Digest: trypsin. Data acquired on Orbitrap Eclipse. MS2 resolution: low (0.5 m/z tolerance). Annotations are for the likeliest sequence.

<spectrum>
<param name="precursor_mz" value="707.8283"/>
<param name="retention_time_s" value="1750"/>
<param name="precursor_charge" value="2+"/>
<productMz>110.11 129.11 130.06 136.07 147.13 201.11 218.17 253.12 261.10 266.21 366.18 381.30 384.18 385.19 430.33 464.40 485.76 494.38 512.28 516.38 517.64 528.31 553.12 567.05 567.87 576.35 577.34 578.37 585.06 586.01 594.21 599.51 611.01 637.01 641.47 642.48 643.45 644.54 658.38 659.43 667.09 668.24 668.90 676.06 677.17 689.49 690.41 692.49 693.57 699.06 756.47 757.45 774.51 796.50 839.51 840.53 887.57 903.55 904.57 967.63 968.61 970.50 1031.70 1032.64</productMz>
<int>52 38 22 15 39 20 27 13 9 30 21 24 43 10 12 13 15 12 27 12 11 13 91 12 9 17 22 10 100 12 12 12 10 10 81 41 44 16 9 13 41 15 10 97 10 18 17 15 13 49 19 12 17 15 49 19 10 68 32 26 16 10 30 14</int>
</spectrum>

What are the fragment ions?
m/z 147.13: y1 +K
m/z 218.17: y2 +A
m/z 381.30: y3 +Y
m/z 528.31: y4 +M[Oxidation]
m/z 641.47: y5 +L
m/z 903.55: y7 +FD
m/z 1031.70: y8 +K
m/z 516.38: y8^2
m/z 585.06: y9^2 +H
m/z 384.18: b3 +MDH
m/z 512.28: b4 +K
m/z 659.43: b5 +F
m/z 774.51: b6 +D
m/z 887.57: b7 +L
m/z 599.51: b9^2 +M[Oxidation]Y
m/z 129.11: y1-H2O
m/z 366.18: b3-H2O
m/z 756.47: y6 or b6-H2O
m/z 699.06: precursor-H2O^2
m/z 110.11: imm(H)
m/z 136.07: imm(Y)
m/z 385.19: b3 isotope
m/z 642.48: y5 isotope
m/z 904.57: y7 isotope
m/z 1032.64: y8 isotope

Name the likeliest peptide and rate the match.
  MDHKFDLM[Oxidation]YAK: 0.99

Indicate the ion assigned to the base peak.
That's y9^2 at m/z 585.06, in other words the last 9 residues (HKFDLMYAK), charge 2+.